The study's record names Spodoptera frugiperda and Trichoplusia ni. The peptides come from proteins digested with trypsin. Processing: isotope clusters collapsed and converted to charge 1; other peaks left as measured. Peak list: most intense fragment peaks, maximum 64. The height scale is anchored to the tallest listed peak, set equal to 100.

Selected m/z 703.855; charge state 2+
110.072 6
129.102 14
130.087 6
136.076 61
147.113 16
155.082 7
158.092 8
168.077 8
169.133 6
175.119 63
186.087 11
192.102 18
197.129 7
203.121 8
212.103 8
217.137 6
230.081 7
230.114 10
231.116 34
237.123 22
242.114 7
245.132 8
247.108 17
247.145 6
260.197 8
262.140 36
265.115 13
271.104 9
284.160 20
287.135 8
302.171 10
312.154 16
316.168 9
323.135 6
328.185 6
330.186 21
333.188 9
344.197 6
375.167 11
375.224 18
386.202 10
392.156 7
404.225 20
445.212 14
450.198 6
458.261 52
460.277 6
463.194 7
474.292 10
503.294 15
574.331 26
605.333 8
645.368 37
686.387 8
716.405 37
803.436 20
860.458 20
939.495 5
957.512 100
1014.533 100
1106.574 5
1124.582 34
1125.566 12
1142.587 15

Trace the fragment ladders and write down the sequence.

A neutral mass of 1405.695 Da follows from the precursor at m/z 703.855 with charge 2+.

The y ions, taken from the C-terminus, build up from water plus a proton (19.018):
y1 175.119: +156.101 = R
y3 333.188: +158.069 = perhaps A + S, or G + T (order unknown)
y4 404.225: +71.037 = A
y5 503.294: +99.069 = V
y6 574.331: +71.037 = A
y7 645.368: +71.037 = A
y8 716.405: +71.037 = A
y9 803.436: +87.031 = S
y10 860.458: +57.022 = G
y11 957.512: +97.054 = P
y12 1014.533: +57.021 = G
y13 1142.587: +128.054 = Q
From: last y ion; to: whole peptide (MH+); difference: 264.12 = perhaps T + Y (order unknown)

The steps fix [gap 264.12]QGPGSAAAVA[gap 158.069]R, where a mass stands for residues that they leave open.

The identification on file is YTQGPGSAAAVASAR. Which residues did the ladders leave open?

YT accounts for the 264.12 gap (calc. 264.111).
SA accounts for the 158.069 gap (calc. 158.069).
The peptide's calculated mass is 1405.695 Da.

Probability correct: 0.99
What each peak is:
y1 +R	175.12
y3 +SA	333.19
y4 +A	404.23
y5 +V	503.29
y6 +A	574.33
y7 +A	645.37
y8 +A	716.41
y9 +S	803.44
y10 +G	860.46
y11 +P	957.51
y12 +G	1014.53
y13 +Q	1142.59
b4	450.20
y1-17	158.09
y11-18	939.50
y13-18	1124.58
y13-17	1125.57
b2-18	247.11
b3-18	375.17
a2	237.12
internal GP	155.08
internal QG	186.09
internal GPG	212.10
internal TQ	230.11
internal PGS	242.11
internal TQG	287.14
imm Y	136.08